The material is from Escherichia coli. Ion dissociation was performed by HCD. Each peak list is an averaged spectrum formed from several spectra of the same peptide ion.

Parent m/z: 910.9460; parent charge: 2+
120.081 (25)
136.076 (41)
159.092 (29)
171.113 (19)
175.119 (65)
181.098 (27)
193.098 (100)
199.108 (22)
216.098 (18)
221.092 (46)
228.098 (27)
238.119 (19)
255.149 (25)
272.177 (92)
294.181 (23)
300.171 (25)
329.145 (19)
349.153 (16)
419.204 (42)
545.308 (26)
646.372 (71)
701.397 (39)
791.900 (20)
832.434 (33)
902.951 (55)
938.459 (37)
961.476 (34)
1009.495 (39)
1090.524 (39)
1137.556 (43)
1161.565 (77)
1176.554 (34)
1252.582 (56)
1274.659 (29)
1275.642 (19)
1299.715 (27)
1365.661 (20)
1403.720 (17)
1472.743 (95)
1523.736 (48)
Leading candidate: GYQPTLAEEMGVLQER [firm, 99%]
PTMs: none; Molecular formula: C78H125N21O27S; Theoretical neutral mass: 1819.8774 Da; Intensity explained: 49%; Organism: Escherichia coli; Residues whose order the peaks leave open: G1-Y2, P4-T5, G11-V12, L13-E15
Ion assignments:
* 193.098 = a2
* 1472.743 = y13
* 1161.565 = y10
* 175.119 = y1
* 221.092 = b2
* 136.076 = imm Y
* 1090.524 = y9
* 701.397 = y6
* 961.476 = y8
* 832.434 = y7
* 1274.659 = y11
* 181.098 = PT-H2O internal
* 545.308 = y4
* 199.108 = PT internal
* 791.900 = y14-H2O(2+)
* 1275.642 = y11 13C
* 171.113 = PT-CO internal
* 349.153 = b3